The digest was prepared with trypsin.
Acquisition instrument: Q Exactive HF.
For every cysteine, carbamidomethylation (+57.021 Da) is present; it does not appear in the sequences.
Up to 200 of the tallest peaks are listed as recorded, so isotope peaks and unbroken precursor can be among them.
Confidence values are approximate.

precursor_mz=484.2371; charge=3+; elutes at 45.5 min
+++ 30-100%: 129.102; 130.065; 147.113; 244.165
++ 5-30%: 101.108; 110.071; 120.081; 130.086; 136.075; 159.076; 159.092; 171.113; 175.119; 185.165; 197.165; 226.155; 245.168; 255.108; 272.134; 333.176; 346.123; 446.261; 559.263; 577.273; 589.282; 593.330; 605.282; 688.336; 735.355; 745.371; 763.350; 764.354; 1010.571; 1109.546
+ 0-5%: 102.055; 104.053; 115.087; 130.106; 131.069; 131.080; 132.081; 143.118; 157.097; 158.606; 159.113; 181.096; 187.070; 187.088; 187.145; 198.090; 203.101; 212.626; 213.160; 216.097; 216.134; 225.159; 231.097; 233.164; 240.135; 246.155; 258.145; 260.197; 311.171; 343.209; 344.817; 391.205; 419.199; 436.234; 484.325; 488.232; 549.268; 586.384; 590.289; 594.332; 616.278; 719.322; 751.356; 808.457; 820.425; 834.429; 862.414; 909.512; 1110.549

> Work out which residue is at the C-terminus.
K, lysine.

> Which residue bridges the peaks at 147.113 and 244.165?
The gap comes to 97.052. The residue that fits is proline (P), residue mass 97.053.

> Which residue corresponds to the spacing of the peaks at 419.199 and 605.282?
Gap: 186.083 | Match: tryptophan (W) | Residue mass: 186.079

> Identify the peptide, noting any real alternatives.
DRFWTGVTEDPK
Certainty: very strong, 99%
Alternative assignments: none in contention

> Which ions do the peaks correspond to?
- y1-H2O+, 129.102
- y2+, 244.165
- y1+, 147.113
- imm F, 120.081
- y5+, 589.282
- b6+, 763.350
- y1-NH3+, 130.086
- y2-H2O+, 226.155
- y7+, 745.371
- b4+, 605.282
- imm W, 159.092
- imm K, 101.108
- int. TED, 346.123
- b2-NH3+, 255.108
- a6+, 735.355
- b6+ iso1, 764.354
- b2+, 272.134
- int. TG, 159.076
- y2+ iso1, 245.168
- int. GV, 157.097
- int. TGV, 258.145
- a7+, 834.429
- y1-H2O+ iso1, 130.106
- y4+, 488.232
- y5+ iso1, 590.289
- int. TE-CO, 203.101
- imm E, 102.055
- int. TE, 231.097
- b7+, 862.414
- b3+, 419.199
- int. TGV-H2O, 240.135
- int. TG-CO, 131.080
- a3+, 391.205

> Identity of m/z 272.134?
You are looking at b2+ at m/z 272.134, which corresponds to the first 2 residues (DR), charge 1+.

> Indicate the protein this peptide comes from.
Isoleucine--tRNA ligase (ileS, A0ACD4BAE7, Microbacterium maritypicum), residues 790 to 801.

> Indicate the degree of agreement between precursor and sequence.
We calculate m/z 484.2369, so the error is +0.4 ppm.

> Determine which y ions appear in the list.
y1, y2, y4, y5 and y7.